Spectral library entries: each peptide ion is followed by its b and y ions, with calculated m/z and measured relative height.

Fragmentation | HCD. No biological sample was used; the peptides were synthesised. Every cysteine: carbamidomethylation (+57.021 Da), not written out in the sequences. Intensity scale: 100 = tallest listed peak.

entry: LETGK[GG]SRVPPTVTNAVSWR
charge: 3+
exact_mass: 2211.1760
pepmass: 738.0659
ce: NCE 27
ms2:
  - [175.1190, 5, "y_1"]
  - [243.1339, 23, "b_2"]
  - [344.1816, 2, "b_3"]
  - [361.1983, 2, "y_2"]
  - [448.2303, 7, "y_3"]
  - [493.2749, 6, "b_8^2+"]
  - [541.8013, 3, "b_9^2+"]
  - [547.2987, 10, "y_4"]
  - [590.3276, 4, "b_10^2+"]
  - [614.3276, 46, "y_11^2+"]
  - [618.3358, 9, "y_5"]
  - [640.8515, 5, "b_11^2+"]
  - [643.3409, 4, "b_5"]
  - [690.3857, 3, "b_12^2+"]
  - [730.3730, 5, "b_6"]
  - [732.3787, 32, "y_6"]
  - [741.9124, 4, "y_13^2+"]
  - [785.4285, 15, "y_14^2+"]
  - [833.4265, 28, "y_7"]
  - [886.4741, 6, "b_7"]
  - [906.4974, 7, "y_15^2+"]
  - [932.4948, 7, "y_8"]
  - [935.0081, 27, "y_16^2+"]
  - [985.5425, 100, "b_8"]
  - [1033.5425, 7, "y_9"]
  - [1050.0532, 15, "y_18^2+"]
  - [1130.5953, 10, "y_10"]
  - [1227.6481, 12, "y_11"]

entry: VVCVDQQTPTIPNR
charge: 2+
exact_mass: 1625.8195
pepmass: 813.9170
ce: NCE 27
ms2:
  - [175.1190, 3, "y_1"]
  - [199.1441, 5, "b_2"]
  - [289.1619, 1, "y_2"]
  - [359.1747, 20, "b_3"]
  - [386.2146, 100, "y_3"]
  - [458.2432, 3, "b_4"]
  - [499.2987, 5, "y_4"]
  - [573.2701, 4, "b_5"]
  - [600.3464, 2, "y_5"]
  - [697.3992, 40, "y_6"]
  - [701.3287, 3, "b_6"]
  - [714.8486, 3, "y_12^2+"]
  - [798.4468, 19, "y_7"]
  - [829.3873, 5, "b_7"]
  - [926.5054, 10, "y_8"]
  - [930.4349, 10, "b_8"]
  - [1054.5640, 8, "y_9"]
  - [1128.5354, 1, "b_10"]
  - [1169.5909, 18, "y_10"]
  - [1241.6195, 4, "b_11"]
  - [1268.6593, 8, "y_11"]
  - [1428.6899, 6, "y_12"]

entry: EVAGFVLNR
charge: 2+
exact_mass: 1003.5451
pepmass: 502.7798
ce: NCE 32
ms2:
  - [175.1190, 12, "y_1"]
  - [229.1183, 21, "b_2"]
  - [251.1608, 1, "y_4^2+"]
  - [289.1619, 14, "y_2"]
  - [300.1554, 2, "b_3"]
  - [324.6950, 3, "y_5^2+"]
  - [357.1768, 1, "b_4"]
  - [402.2459, 54, "y_3"]
  - [501.3144, 65, "y_4"]
  - [648.3828, 24, "y_5"]
  - [705.4042, 61, "y_6"]
  - [776.4413, 100, "y_7"]
  - [875.5098, 2, "y_8"]

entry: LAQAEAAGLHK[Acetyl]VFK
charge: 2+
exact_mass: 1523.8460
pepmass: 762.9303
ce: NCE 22
ms2:
  - [147.1128, 15, "y_1"]
  - [185.1284, 5, "b_2"]
  - [294.1812, 33, "y_2"]
  - [313.1870, 33, "b_3"]
  - [384.2242, 24, "b_4"]
  - [393.2496, 7, "y_3"]
  - [513.2667, 27, "b_5"]
  - [563.3552, 19, "y_4"]
  - [584.3038, 28, "b_6"]
  - [606.8404, 7, "y_11^2+"]
  - [616.3433, 14, "b_12^2+"]
  - [655.3409, 27, "b_7"]
  - [670.8697, 100, "y_12^2+"]
  - [700.4141, 31, "y_5"]
  - [706.3882, 23, "y_13^2+"]
  - [712.3624, 12, "b_8"]
  - [813.4981, 12, "y_6"]
  - [825.4465, 16, "b_9"]
  - [870.5196, 74, "y_7"]
  - [941.5567, 54, "y_8"]
  - [962.5054, 13, "b_10"]
  - [1012.5938, 69, "y_9"]
  - [1132.6110, 19, "b_11"]
  - [1141.6365, 42, "y_10"]
  - [1212.6736, 42, "y_11"]
  - [1231.6793, 32, "b_12"]
  - [1378.7478, 19, "b_13"]

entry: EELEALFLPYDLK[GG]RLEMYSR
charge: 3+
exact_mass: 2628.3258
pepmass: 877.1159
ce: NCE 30
ms2:
  - [175.1190, 5, "y_1"]
  - [259.0925, 18, "b_2"]
  - [372.1765, 11, "b_3"]
  - [501.2191, 6, "b_4"]
  - [572.2562, 10, "b_5"]
  - [655.3559, 12, "y_9^2+"]
  - [685.3403, 5, "b_6"]
  - [842.9274, 85, "y_12^2+"]
  - [899.4694, 48, "y_13^2+"]
  - [973.0037, 100, "y_14^2+"]
  - [1029.5457, 60, "y_15^2+"]
  - [1065.0642, 53, "y_16^2+"]
  - [1129.5856, 32, "y_17^2+"]
  - [1186.1276, 17, "y_18^2+"]

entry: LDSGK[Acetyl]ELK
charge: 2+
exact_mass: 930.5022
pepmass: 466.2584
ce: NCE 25
ms2:
  - [147.1128, 6, "y_1"]
  - [229.1183, 41, "b_2"]
  - [260.1969, 5, "y_2"]
  - [316.1503, 3, "b_3"]
  - [352.2029, 5, "y_6^2+"]
  - [389.2395, 3, "y_3"]
  - [559.3450, 3, "y_4"]
  - [616.3665, 13, "y_5"]
  - [672.3199, 2, "b_6"]
  - [703.3985, 100, "y_6"]
  - [785.4039, 2, "b_7"]
  - [818.4254, 65, "y_7"]

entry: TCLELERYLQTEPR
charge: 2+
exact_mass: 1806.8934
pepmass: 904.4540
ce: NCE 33
ms2:
  - [175.1190, 7, "y_1"]
  - [262.0856, 14, "b_2"]
  - [272.1717, 100, "y_2"]
  - [531.7881, 14, "y_8^2+"]
  - [652.8515, 14, "y_10^2+"]
  - [906.4680, 7, "y_7"]
  - [1536.7363, 50, "b_12"]

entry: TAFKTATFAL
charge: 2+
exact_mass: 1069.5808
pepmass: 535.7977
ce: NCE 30
ms2:
  - [132.1019, 100, "y_1"]
  - [173.0921, 30, "b_2"]
  - [203.1390, 67, "y_2"]
  - [320.1605, 7, "b_3"]
  - [448.2554, 8, "b_4"]
  - [549.3031, 23, "b_5"]
  - [620.3402, 17, "b_6"]
  - [623.3399, 5, "y_6"]
  - [721.3879, 39, "b_7"]
  - [751.4349, 6, "y_7"]
  - [868.4564, 50, "b_8"]
  - [898.5033, 23, "y_8"]
  - [939.4935, 28, "b_9"]

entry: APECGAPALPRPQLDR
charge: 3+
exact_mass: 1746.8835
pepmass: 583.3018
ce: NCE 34
ms2:
  - [169.0972, 16, "b_2"]
  - [175.1190, 20, "y_1"]
  - [298.1397, 5, "b_3"]
  - [441.2512, 6, "y_7^2+"]
  - [458.1704, 2, "b_4"]
  - [497.7932, 3, "y_8^2+"]
  - [515.1918, 4, "b_5"]
  - [533.3118, 3, "y_9^2+"]
  - [581.8382, 58, "y_10^2+"]
  - [586.2290, 2, "b_6"]
  - [617.3568, 11, "y_11^2+"]
  - [628.3413, 5, "y_5"]
  - [645.8675, 59, "y_12^2+"]
  - [725.8828, 100, "y_13^2+"]
  - [790.4041, 75, "y_14^2+"]
  - [838.9305, 5, "y_15^2+"]

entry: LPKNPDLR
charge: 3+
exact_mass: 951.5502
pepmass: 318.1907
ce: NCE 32
ms2:
  - [175.1190, 15, "y_1"]
  - [250.6450, 5, "y_4^2+"]
  - [288.2030, 100, "y_2"]
  - [371.7140, 4, "y_6^2+"]
  - [403.2299, 10, "y_3"]
  - [420.2403, 3, "y_7^2+"]
  - [500.2827, 30, "y_4"]
  - [614.3256, 43, "y_5"]
  - [742.4206, 16, "y_6"]

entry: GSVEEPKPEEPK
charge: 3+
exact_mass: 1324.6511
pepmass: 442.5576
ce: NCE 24
ms2:
  - [145.0608, 17, "b_2"]
  - [147.1128, 1, "y_1"]
  - [187.1077, 4, "y_3^2+"]
  - [244.1292, 2, "b_3"]
  - [244.1656, 22, "y_2"]
  - [300.1554, 3, "y_5^2+"]
  - [364.2029, 1, "y_6^2+"]
  - [412.7292, 31, "y_7^2+"]
  - [477.2505, 10, "y_8^2+"]
  - [541.7719, 92, "y_9^2+"]
  - [591.3060, 100, "y_10^2+"]
  - [599.3035, 17, "y_5"]
  - [634.8221, 3, "y_11^2+"]
  - [727.3985, 1, "y_6"]
  - [824.4512, 12, "y_7"]
  - [953.4938, 2, "y_8"]

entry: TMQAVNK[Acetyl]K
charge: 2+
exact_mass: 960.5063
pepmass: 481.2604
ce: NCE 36
ms2:
  - [147.1128, 15, "y_1"]
  - [233.0954, 28, "b_2"]
  - [265.6685, 4, "y_4^2+"]
  - [317.2183, 84, "y_2"]
  - [361.1540, 13, "b_3"]
  - [431.2613, 100, "y_3"]
  - [432.1911, 5, "b_4"]
  - [530.3297, 53, "y_4"]
  - [601.3668, 80, "y_5"]
  - [729.4254, 36, "y_6"]
  - [860.4658, 4, "y_7"]

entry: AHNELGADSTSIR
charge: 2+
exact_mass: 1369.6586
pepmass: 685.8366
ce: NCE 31
ms2:
  - [175.1190, 8, "y_1"]
  - [209.1033, 100, "b_2"]
  - [323.1462, 20, "b_3"]
  - [375.2350, 1, "y_3"]
  - [452.1888, 24, "b_4"]
  - [476.2827, 2, "y_4"]
  - [563.3148, 31, "y_5"]
  - [565.2729, 11, "b_5"]
  - [622.2944, 3, "b_6"]
  - [650.3180, 27, "y_12^2+"]
  - [678.3417, 9, "y_6"]
  - [693.3315, 2, "b_7"]
  - [749.3788, 9, "y_7"]
  - [806.4003, 62, "y_8"]
  - [808.3584, 2, "b_8"]
  - [919.4843, 38, "y_9"]
  - [1048.5270, 31, "y_10"]
  - [1162.5698, 93, "y_11"]

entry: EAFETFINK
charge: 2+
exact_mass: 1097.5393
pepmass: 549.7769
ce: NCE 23
ms2:
  - [147.1128, 11, "y_1"]
  - [201.0870, 27, "b_2"]
  - [261.1557, 44, "y_2"]
  - [348.1554, 7, "b_3"]
  - [374.2398, 24, "y_3"]
  - [376.2029, 2, "y_6^2+"]
  - [449.7371, 47, "y_7^2+"]
  - [477.1980, 3, "b_4"]
  - [485.2556, 3, "y_8^2+"]
  - [521.3082, 46, "y_4"]
  - [578.2457, 2, "b_5"]
  - [622.3559, 100, "y_5"]
  - [725.3141, 2, "b_6"]
  - [751.3985, 62, "y_6"]
  - [838.3981, 1, "b_7"]
  - [898.4669, 52, "y_7"]
  - [969.5040, 4, "y_8"]